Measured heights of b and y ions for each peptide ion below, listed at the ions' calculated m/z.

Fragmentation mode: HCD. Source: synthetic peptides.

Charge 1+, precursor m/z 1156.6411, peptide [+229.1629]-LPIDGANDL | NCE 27
    343.254;46 "b1+"
    440.307;3 "b2+"
    489.230;1 "y5+"
    553.391;16 "b3+"
    604.257;2 "y6+"
    668.418;100 "b4+"
    725.440;5 "b5+"
    796.477;12 "b6+"
    814.394;63 "y8+"
    910.520;8 "b7+"
    1025.547;29 "b8+"

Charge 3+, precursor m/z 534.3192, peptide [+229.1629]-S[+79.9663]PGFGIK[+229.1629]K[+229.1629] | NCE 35
    367.270;4 "y2++"
    376.276;5 "y1+"
    397.169;34 "b1+"
    423.812;2 "y3++"
    452.323;10 "y4++"
    525.857;6 "y5++"
    551.243;1 "b3+"
    554.368;5 "y6++"
    602.895;100 "y7++"
    698.311;1 "b4+"
    733.534;1 "y2+"

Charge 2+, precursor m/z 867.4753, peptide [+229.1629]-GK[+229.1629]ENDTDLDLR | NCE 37
    175.119;18 "y1+"
    288.203;100 "y2+"
    403.230;2 "y3+"
    501.785;5 "b5++"
    516.314;19 "y4+"
    609.822;11 "b7++"
    631.341;2 "y5+"
    644.450;3 "b2+"
    666.364;2 "b8++"
    723.877;16 "b9++"
    724.383;8 "y10++"
    732.389;16 "y6+"
    773.492;4 "b3+"
    780.419;5 "b10++"
    847.416;2 "y7+"
    887.535;2 "b4+"
    961.458;3 "y8+"
    1002.562;20 "b5+"
    1090.501;2 "y9+"
    1103.610;1 "b6+"
    1218.637;19 "b7+"
    1331.721;2 "b8+"
    1446.748;28 "b9+"
    1447.759;14 "y10+"
    1559.832;3 "b10+"

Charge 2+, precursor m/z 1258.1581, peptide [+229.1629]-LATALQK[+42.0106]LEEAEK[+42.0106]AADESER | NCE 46
    175.119;57 "y1+"
    304.162;7 "y2+"
    343.254;100 "b1+"
    391.194;28 "y3+"
    414.291;80 "b2+"
    515.339;77 "b3+"
    520.236;55 "y4+"
    586.376;56 "b4+"
    635.263;6 "y5+"
    699.460;25 "b5+"
    706.300;5 "y6+"
    777.337;5 "y7+"
    827.519;16 "b6+"
    947.443;8 "y8+"
    997.624;6 "b7+"
    1147.523;4 "y10+"
    1276.565;3 "y11+"

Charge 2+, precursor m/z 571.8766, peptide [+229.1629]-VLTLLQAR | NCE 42
    175.119;100 "y1+"
    246.156;17 "y2+"
    329.239;68 "b1+"
    374.215;9 "y3+"
    442.323;32 "b2+"
    487.299;9 "y4+"
    543.370;58 "b3+"
    600.383;8 "y5+"
    656.454;56 "b4+"
    701.430;15 "y6+"
    769.539;23 "b5+"
    814.515;30 "y7+"
    897.597;6 "b6+"

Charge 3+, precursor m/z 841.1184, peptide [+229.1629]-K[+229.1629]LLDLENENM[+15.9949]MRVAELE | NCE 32
    148.060;8 "y1+"
    261.145;10 "y2+"
    294.218;5 "b1++"
    350.760;9 "b2++"
    407.302;13 "b3++"
    464.815;100 "b4++"
    521.357;13 "b5++"
    585.879;29 "b6++"
    587.428;4 "b1+"
    642.900;14 "b7++"
    707.421;16 "b8++"
    716.394;3 "y6+"
    764.443;9 "b9++"
    837.960;3 "b10++"
    847.434;4 "y7+"
    928.623;5 "b4+"
    1066.584;3 "b14++"
    1108.513;3 "y9+"
    1131.105;4 "b15++"
    1170.750;1 "b6+"
    1351.598;1 "y11+"
    1593.725;1 "y13+"